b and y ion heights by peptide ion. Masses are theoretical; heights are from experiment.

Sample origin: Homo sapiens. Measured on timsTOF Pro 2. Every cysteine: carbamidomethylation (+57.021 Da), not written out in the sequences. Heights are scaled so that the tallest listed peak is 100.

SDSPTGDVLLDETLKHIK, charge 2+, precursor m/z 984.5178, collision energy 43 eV
759.3156 [51] [b8] / 868.5251 [71] [y7] / 983.5520 [100] [y8] / 985.4836 [77] [b10] / 1100.5106 [58] [b11] / 1308.7886 [35] [y11]
1423.8156 [33] [y12] / 1480.8369 [50] [y13]

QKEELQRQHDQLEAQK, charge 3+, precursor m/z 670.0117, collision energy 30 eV
346.2085 [35] [y3] / 628.3301 [100] [b5] / 646.8207 [19] [b10 2+] / 747.3946 [37] [y12 2+] / 767.3920 [34] [b12 2+] / 811.9159 [56] [y13 2+]
831.4207 [33] [y7] / 876.4372 [65] [y14 2+] / 931.4612 [36] [b15 2+]

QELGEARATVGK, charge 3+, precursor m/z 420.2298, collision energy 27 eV
204.1343 [68] [y2] / 404.2504 [65] [y4] / 416.2378 [86] [y8 2+] / 444.7485 [100] [y9 2+] / 475.2875 [72] [y5] / 501.2906 [59] [y10 2+]
556.7884 [70] [b11 2+] / 702.4257 [57] [y7] / 784.3948 [52] [b7] / 831.4683 [47] [y8] / 888.4897 [54] [y9] / 1001.5738 [16] [y10]

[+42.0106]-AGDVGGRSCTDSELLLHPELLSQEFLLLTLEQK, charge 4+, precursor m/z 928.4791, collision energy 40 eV
385.1718 [21] [b4] / 404.2140 [35] [y3] / 422.7606 [42] [y7 2+] / 517.2980 [68] [y4] / 552.8368 [40] [y9 2+] / 603.2462 [36] [b12 2+]
617.3581 [28] [y10 2+] / 618.3457 [100] [y5] / 655.3158 [11] [b7] / 667.7675 [48] [b13 2+] / 681.3874 [24] [y11 2+] / 731.4298 [34] [y6]
780.8516 [7] [b15 2+] / 844.5139 [62] [y7] / 905.9230 [45] [b17 2+] / 957.5979 [89] [y8] / 1018.9708 [27] [b19 2+] / 1075.5128 [29] [b20 2+]
1104.6664 [35] [y9] / 1132.0548 [30] [b21 2+] / 1175.5708 [24] [b22 2+] / 1233.7089 [3] [y10] / 1239.6001 [23] [b23 2+] / 1304.1215 [49] [b24 2+]
1334.5277 [26] [b13] / 1377.6556 [18] [b25 2+] / 1434.1976 [23] [b26 2+] / 1448.7996 [34] [y12]